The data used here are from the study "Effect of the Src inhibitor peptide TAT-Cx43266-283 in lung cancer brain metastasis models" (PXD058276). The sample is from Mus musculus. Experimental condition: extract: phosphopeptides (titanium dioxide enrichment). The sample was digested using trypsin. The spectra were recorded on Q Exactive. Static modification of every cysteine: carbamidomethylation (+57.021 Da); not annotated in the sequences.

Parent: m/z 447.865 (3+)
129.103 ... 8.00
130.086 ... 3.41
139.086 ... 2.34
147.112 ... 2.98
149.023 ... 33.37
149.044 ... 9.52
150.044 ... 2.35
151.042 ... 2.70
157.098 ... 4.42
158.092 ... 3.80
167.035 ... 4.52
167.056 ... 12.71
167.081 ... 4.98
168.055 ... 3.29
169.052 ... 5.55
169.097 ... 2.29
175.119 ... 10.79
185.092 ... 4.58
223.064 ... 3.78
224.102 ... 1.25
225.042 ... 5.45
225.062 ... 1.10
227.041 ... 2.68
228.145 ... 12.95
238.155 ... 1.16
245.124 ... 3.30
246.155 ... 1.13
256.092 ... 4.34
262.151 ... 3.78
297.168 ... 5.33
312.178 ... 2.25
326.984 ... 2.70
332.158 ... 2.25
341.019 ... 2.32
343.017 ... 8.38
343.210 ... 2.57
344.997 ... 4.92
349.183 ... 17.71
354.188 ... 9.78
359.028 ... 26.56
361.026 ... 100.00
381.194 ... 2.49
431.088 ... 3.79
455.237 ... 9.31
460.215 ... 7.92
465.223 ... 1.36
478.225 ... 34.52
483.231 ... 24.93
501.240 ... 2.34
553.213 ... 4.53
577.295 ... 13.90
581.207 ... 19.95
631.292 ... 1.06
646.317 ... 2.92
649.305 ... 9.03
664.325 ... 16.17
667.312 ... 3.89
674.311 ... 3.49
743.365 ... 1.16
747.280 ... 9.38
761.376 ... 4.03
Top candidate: RAS(ph)GEPSVESSR
Confidence in the match: 99%
PTMs: phosphorylation on S3
Elemental formula: C49H85N18O24P
Intensity explained: 44%
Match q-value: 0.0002
Organism: Mus musculus
Precursor neutral mass: 1340.573 Da
Explained peaks: 157.098 is int PS-CO, 158.092 is y1-NH3, 167.081 is int PS-H2O, 175.119 is y1, 185.092 is int PS, 228.145 is b2, 245.124 is y2-NH3, 262.151 is y2, 297.168 is b3-H3PO4, 332.158 is y3-NH3, 349.183 is y3, 354.188 is b4-H3PO4, 381.194 is y7 2+, 460.215 is y4-H2O, 465.223 is y9-H2O 2+, 478.225 is y4, 483.231 is b5-H3PO4, 553.213 is a5, 577.295 is y5, 581.207 is b5, 646.317 is y6-H2O, 664.325 is y6, 667.312 is b7-H3PO4, 743.365 is y7-H2O, 747.280 is b7-H2O, 761.376 is y7